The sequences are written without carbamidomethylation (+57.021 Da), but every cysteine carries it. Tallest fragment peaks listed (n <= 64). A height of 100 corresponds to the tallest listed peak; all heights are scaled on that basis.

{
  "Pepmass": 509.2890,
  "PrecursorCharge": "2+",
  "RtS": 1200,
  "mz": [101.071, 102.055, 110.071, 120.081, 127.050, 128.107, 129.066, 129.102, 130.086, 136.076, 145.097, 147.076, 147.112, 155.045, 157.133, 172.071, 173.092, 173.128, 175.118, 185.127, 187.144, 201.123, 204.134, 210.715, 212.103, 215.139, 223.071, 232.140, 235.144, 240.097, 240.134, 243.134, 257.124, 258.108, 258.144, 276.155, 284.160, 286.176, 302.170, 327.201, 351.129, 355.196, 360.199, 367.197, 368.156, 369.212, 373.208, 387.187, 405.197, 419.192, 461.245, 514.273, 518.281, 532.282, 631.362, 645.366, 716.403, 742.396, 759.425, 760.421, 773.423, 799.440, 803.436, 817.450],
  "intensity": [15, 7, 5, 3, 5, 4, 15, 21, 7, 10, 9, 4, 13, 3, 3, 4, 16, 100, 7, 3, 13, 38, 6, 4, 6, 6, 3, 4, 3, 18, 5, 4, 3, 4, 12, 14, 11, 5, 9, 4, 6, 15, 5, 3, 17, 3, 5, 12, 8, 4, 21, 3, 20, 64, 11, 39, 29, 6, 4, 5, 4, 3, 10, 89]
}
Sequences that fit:
1) TITAVATQGR (confidence 98%)
Modifications: none
Formula: C42H76N14O15
Theoretical neutral mass: 1016.5615 Da
Mass error: +2.0 ppm
Cleavages seen: 6 of 9
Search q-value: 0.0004
Ion assignments:
imm Q	101.071
y1	175.118
a2	187.144
b2	215.139
y2	232.140
y3	360.199
b4-H2O	369.212
y4	461.245
y5-H2O	514.273
y5	532.282
y8	803.436

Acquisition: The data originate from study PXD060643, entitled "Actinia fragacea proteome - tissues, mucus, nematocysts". Sampled organism(s): Actinia fragacea. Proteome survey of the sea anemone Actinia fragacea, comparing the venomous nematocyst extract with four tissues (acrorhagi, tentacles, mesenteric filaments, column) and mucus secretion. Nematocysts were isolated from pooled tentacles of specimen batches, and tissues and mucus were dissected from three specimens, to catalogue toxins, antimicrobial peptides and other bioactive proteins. The sample: material: nematocysts; extract: SDT buffer protein extract, trypsin digest. Protein digestion was performed with trypsin. Run on Q Exactive HF.